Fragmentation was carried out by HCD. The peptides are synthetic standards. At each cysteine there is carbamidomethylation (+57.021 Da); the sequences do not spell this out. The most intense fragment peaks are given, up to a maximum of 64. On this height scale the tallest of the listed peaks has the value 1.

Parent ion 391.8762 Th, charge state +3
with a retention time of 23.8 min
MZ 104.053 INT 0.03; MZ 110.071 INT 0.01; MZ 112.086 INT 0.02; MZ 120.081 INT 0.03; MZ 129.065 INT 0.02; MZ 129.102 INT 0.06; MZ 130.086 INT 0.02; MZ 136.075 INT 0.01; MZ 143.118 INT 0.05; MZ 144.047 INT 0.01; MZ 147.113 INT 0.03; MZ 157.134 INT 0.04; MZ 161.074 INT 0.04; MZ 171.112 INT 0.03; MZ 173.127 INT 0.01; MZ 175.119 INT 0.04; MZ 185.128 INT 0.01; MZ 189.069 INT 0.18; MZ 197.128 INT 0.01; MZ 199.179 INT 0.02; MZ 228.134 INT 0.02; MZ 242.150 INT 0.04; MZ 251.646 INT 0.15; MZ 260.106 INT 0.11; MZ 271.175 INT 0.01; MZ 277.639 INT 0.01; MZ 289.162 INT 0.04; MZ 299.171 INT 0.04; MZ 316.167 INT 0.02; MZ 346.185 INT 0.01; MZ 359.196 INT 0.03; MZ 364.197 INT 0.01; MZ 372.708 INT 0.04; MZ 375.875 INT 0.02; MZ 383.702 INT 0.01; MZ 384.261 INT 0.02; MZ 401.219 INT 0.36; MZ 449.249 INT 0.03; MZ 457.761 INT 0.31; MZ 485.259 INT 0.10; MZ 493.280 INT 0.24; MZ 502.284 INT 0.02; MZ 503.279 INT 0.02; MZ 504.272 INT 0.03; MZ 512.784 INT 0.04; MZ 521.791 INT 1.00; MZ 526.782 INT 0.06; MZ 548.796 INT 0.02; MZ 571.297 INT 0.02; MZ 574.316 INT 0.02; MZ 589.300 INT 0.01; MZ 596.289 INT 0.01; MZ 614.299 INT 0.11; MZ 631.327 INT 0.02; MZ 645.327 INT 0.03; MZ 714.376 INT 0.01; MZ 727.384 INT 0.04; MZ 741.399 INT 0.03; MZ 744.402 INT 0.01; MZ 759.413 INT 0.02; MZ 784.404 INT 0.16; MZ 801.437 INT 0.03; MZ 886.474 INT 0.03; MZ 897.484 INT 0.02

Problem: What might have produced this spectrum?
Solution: MGALGLEGRGGR
P(correct): 99%

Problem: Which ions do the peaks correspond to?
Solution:
y1 175.119
y3 289.162
y5 502.284
y5++ 251.646
y6 631.327
y6++ 316.167
y7++ 372.708
y8 801.437
y8++ 401.219
y9++ 457.761
y10++ 493.280
y11++ 521.791
b2 189.069
b3 260.106
y5-NH3 485.259
y6-NH3 614.299
y7-NH3 727.384
y7-NH3++ 364.197
y8-NH3 784.404
y9-NH3 897.484
y9-NH3++ 449.249
y11-H2O++ 512.784
a2 161.074
internal GA 129.065
internal LG-CO 143.118
internal AL-CO 157.134
internal LG 171.112
internal AL 185.128
internal GAL 242.150
internal GALG 299.171
immonium M 104.053
immonium R-NH3 112.086

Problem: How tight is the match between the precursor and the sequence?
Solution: With a calculated m/z of 391.8768, the error comes to -1.4 ppm.

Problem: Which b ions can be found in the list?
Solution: b2 and b3.

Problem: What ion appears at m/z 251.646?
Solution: m/z 251.646 represents y5++, namely the last 5 residues (GRGGR), charge 2+.